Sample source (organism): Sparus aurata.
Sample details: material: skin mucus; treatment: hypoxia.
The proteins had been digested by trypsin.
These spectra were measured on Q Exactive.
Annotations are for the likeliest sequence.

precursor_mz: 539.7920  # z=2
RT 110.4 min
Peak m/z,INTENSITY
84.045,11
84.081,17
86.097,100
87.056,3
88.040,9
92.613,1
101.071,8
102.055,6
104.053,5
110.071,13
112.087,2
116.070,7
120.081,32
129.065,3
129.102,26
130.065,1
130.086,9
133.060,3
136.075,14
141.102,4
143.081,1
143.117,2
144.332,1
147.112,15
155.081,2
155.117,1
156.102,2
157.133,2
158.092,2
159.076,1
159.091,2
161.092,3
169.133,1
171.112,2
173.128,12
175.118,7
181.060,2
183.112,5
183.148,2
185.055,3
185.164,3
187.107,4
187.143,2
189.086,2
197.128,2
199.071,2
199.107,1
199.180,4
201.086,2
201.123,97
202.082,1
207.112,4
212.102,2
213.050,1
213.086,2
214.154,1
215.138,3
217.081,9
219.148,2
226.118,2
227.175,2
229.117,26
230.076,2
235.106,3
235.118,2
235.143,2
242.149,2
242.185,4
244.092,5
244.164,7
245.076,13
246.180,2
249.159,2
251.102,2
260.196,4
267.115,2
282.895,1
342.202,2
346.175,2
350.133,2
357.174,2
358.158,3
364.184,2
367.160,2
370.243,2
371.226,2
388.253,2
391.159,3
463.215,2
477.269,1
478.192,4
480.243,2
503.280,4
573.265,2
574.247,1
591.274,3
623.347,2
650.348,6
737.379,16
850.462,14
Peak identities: 84.045 -> imm Q-NH3, 84.081 -> imm K-NH3, 86.097 -> imm L/I, 88.040 -> a1, 101.071 -> imm Q, 120.081 -> imm F, 129.102 -> y1-H2O, 130.086 -> y1-NH3, 147.112 -> y1, 199.180 -> internal-IL-CO, 201.123 -> a2, 207.112 -> internal-SF-CO, 214.154 -> internal-QI-CO, 227.175 -> internal-IL, 229.117 -> b2, 235.106 -> internal-SF, 242.149 -> internal-QI, 242.185 -> y2-H2O, 244.092 -> internal-DQ, 260.196 -> y2, 342.202 -> b3, 350.133 -> internal-SFD, 357.174 -> internal-DQI, 370.243 -> y3-H2O, 371.226 -> y3-NH3, 388.253 -> y3, 391.159 -> internal-FDQ, 463.215 -> internal-LSFD, 478.192 -> internal-SFDQ, 503.280 -> y4, 650.348 -> y5, 737.379 -> y6, 850.462 -> y7
Putative peptide: DILSFDQIK 99%
Matched intensity: 67%
Species: Sparus aurata
Precursor neutral mass: 1077.569 Da